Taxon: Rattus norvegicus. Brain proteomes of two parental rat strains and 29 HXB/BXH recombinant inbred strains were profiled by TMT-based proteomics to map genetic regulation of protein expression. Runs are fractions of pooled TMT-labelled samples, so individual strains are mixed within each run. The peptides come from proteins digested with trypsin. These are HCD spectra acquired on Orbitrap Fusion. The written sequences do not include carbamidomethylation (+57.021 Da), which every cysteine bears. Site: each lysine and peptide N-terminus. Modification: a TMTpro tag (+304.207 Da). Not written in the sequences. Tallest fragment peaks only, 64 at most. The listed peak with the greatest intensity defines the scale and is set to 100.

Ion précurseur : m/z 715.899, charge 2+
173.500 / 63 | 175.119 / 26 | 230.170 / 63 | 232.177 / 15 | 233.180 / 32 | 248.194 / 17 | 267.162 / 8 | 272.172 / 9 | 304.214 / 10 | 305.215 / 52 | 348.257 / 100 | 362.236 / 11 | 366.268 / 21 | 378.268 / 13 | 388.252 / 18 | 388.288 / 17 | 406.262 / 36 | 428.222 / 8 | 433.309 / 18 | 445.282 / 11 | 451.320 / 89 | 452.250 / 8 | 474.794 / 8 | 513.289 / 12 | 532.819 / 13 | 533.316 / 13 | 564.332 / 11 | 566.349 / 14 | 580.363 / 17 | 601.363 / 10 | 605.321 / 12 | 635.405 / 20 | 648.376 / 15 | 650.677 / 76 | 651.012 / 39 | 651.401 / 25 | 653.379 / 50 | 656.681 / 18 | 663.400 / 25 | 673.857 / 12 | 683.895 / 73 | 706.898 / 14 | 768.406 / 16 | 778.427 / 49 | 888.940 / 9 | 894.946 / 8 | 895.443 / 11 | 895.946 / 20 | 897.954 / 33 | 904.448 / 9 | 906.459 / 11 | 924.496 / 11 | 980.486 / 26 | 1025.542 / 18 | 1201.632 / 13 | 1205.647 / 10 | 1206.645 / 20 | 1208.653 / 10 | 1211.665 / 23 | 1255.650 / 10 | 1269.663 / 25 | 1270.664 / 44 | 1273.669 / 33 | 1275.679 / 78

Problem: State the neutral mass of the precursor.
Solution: With 1.00728 as the proton mass, (m/z − 1.00728) × 2 = 1429.783 Da.

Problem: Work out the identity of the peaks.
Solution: 451.32 y_1; 566.35 y_2; 653.38 y_3; 768.41 y_4; 924.50 y_6; 1025.54 y_7; 406.26 b_1; 564.33 b_3; 663.40 b_4; 778.43 b_5; 980.49 b_7; 433.31 y_1-H2O; 378.27 a_1; 635.41 a_4; 706.90 p-H2O++; 305.22 cleaved tag

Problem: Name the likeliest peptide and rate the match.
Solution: TTGVDSDK (0.90)

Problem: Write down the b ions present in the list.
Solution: b1, b3, b4, b5 and b7.

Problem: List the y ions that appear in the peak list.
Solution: y1, y2, y3, y4, y6 and y7.

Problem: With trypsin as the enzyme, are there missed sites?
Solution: Zero missed sites.

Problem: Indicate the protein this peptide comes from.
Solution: Trans-Golgi network integral membrane protein TGN38 (Ttgn1, P19814), residues 149 to 156 (shared; other genes: 1).